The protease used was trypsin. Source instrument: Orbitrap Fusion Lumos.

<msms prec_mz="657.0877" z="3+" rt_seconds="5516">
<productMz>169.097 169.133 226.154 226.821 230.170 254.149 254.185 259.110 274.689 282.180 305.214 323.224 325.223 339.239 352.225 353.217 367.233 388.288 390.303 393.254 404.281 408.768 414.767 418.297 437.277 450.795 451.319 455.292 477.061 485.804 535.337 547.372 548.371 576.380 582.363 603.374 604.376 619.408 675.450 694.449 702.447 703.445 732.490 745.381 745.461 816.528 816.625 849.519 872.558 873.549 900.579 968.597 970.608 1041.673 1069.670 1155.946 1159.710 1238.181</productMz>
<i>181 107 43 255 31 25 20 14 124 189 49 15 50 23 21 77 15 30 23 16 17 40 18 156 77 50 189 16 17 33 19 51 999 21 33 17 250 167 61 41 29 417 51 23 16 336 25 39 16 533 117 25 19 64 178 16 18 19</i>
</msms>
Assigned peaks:
169.097 internal PA
254.149 internal GPV
274.689 y2++
282.180 internal PAL
305.214 whole tag
353.217 internal PALA
367.233 internal VLGP
390.303 a1
418.297 b1
450.795 y6++
451.319 y1
548.371 y2
576.380 a2
604.376 b2
619.408 y3
675.450 a3
703.445 b3
732.490 y4
816.528 b4
873.549 b5
900.579 y6
970.608 b6
1041.673 a7
1069.670 b7
Candidate peptides:
1) [TMTpro]-LWVLGPVPALAPK[TMTpro]	confident
Calculated monoisotopic mass: 1968.2421 Da | Error: -0.4 ppm | Intensity explained: 78% | Backbone bonds with an ion: 11 of 12 | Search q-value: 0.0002 | Neutral mass: 1968.241 Da